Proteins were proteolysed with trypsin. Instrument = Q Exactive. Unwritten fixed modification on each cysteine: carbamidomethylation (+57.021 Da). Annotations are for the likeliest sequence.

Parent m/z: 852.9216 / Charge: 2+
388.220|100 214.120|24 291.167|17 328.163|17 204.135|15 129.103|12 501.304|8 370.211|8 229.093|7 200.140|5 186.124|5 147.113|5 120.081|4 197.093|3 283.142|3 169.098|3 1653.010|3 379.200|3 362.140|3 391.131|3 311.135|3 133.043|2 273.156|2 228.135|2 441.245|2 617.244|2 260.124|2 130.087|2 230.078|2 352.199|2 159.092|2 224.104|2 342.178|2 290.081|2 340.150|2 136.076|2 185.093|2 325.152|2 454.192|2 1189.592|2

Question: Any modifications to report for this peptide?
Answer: No reportable modification.

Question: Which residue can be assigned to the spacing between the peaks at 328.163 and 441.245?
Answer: Peak-to-peak difference 113.082; matches leucine or isoleucine (L/I), residue mass 113.084.

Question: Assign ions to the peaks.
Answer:
147.11  y1
204.14  y2
291.17  y3
388.22  y4
501.30  y5
214.12  b2
328.16  b3
441.25  b4
129.10  y1-H2O
130.09  y1-NH3
273.16  y3-H2O
370.21  y4-H2O
197.09  b2-NH3
311.14  b3-NH3
186.12  a2
185.09  int PS
200.14  int NL-CO
228.14  int NL
229.09  int NN
290.08  int EC
342.18  int NNL
362.14  int TEM
391.13  int ECT
133.04  imm(C(cam))

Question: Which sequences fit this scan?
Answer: VNNLECTEMLIPSGK, confident